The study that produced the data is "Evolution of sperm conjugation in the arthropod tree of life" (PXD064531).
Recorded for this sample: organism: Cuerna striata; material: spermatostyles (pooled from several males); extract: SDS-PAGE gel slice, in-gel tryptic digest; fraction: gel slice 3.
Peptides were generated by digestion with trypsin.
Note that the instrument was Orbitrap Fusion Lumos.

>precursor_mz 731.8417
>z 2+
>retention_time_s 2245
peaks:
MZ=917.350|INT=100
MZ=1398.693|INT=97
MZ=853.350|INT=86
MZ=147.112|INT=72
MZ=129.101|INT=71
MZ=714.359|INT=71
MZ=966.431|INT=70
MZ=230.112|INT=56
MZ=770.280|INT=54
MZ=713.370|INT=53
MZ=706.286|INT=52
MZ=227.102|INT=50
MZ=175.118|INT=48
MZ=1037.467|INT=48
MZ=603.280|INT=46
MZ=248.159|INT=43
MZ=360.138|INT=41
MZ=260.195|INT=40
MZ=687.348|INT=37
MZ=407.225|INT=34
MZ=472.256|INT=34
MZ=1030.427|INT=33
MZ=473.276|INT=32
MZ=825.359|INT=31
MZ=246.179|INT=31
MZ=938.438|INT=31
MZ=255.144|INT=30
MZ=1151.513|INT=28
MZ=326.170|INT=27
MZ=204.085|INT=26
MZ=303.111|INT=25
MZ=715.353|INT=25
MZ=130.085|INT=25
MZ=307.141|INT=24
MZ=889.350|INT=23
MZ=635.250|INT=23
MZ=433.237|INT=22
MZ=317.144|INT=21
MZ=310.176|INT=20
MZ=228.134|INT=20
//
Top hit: EH(cam)NM(ox)NAFLANTK - 0.35
Measured neutral mass: 1461.669 Da
Assigned peaks: 917.35 b7 | 853.35 b7-CH4SO | 147.11 y1 | 129.10 y1-H2O | 966.43 b8-CH4SO | 770.28 b6 | 706.29 b6-CH4SO | 1037.47 b9-CH4SO | 248.16 y2 | 1030.43 b8 | 1151.51 b10-CH4SO | 130.09 y1-NH3 | 889.35 a7 | 635.25 b5-CH4SO | 433.24 y4